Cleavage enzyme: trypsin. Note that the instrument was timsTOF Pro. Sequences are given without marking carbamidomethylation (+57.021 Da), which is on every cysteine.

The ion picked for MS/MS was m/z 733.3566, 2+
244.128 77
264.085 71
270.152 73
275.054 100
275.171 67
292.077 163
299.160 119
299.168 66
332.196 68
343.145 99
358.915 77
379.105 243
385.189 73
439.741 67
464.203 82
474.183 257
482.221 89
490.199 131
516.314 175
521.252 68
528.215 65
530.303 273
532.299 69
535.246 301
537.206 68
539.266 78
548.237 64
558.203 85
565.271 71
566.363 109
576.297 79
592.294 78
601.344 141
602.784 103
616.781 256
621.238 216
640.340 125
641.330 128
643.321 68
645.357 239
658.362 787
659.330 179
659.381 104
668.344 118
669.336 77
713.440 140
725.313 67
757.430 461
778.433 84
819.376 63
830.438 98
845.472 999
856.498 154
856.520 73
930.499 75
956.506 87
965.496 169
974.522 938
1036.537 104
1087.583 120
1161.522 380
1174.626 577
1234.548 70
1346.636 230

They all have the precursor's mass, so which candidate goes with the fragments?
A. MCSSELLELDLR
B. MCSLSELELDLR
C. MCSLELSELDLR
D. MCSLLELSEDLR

Final answer: C, MCSLELSELDLR. Matching the b and y ions to the spectrum gives 6 for A, 7 for B, 9 for C and 5 for D.

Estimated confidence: almost certain, 99%
Fragment assignments:
264.09  a2
292.08  b2
379.11  b3
474.18  b4-18
490.20  internal CSLE
516.31  y4
621.24  b5
645.36  y5
659.33  y11-17^2+
845.47  y7
956.51  y8-18
974.52  y8
1087.58  y9
1174.63  y10